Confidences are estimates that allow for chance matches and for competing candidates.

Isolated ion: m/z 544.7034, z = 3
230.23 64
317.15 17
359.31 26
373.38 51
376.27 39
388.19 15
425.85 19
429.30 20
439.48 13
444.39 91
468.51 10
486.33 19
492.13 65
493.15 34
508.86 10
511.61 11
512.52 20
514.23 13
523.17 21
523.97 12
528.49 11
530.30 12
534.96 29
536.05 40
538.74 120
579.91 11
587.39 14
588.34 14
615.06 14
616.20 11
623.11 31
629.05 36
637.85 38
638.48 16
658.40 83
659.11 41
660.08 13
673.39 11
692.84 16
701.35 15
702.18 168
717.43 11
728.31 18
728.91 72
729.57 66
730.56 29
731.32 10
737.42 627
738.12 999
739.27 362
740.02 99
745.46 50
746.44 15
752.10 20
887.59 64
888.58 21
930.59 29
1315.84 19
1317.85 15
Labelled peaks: 376.27 (y1 +K(+229.16)) | 887.59 (y4 +PGK(+229.16)) | 444.39 (y4++) | 623.11 (y5++ +K(+229.16)) | 658.40 (y6++ +A) | 745.46 (b3 +(+229.16)-SAK(+229.16)) | 373.38 (b3++) | 629.05 (b6++ +PGK(+229.16)) | 359.31 (y1-NH3) | 538.74 (parent-H2O+++) | 746.44 (b3 iso1) | 888.58 (y4 iso1)
Best candidate: (+229.16)-SAK(+229.16)PGK(+229.16)K(+229.16) (strong)
Modifications: a TMT 6/10/11-plex tag on the N-terminus, a TMT 6/10/11-plex tag on K3, a TMT 6/10/11-plex tag on K6 and a TMT 6/10/11-plex tag on K7; Molecular formula: C63[13C]16H138N14[15N]4O17; Intensity explained: 16%; Bond coverage: 4 of 6; From protein: Serine beta-lactamase-like protein LACTB, mitochondrial (Lactb, D3ZFJ6); Organism: Rattus norvegicus

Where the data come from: Taxonomy: Rattus norvegicus. Digestion of the proteins employed trypsin. The instrument was Orbitrap Fusion Lumos, and the fragmentation method was CID. Fragment masses are of low resolution, good to about 0.5 m/z.